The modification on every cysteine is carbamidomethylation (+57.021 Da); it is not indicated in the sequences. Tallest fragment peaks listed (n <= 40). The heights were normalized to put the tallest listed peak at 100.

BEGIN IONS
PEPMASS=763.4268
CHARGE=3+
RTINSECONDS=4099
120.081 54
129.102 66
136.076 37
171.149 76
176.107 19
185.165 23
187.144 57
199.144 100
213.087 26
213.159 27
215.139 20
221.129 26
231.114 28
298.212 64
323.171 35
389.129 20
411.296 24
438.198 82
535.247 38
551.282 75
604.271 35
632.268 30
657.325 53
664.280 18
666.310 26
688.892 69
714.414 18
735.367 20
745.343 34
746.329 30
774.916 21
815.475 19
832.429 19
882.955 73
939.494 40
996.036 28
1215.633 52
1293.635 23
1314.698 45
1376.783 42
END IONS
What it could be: {"VVVLITDGDPSDIDKYGIIKK": "90%"}
Monoisotopic mass: 2287.2675 Da
Precursor mass error: -3.9 ppm
Explained intensity: 43%
Bonds covered: 7 of 20
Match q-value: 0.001
From protein: VWFA domain-containing protein (A0A8C4F4P2)
Position in protein: 261-281
Protein's organism: Dicentrarchus labrax
Observed mass: 2287.259 Da
Stretches of unproven order: G8-D9, P10-K21
Peak identities:
129.102: y1-H2O+
136.076: imm Y
171.149: a2+
199.144: b2+
298.212: b3+
389.129: internal TDGD
411.296: b4+
688.892: y12++
774.916: y14++
832.429: y15++
882.955: y16++
939.494: y17++
996.036: y18++
1376.783: y12+

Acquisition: The specimen is from Dicentrarchus labrax. Sample conditions: material: blood serum. Proteins were subjected to digestion with trypsin. For these measurements the instrument was Orbitrap Exploris 480.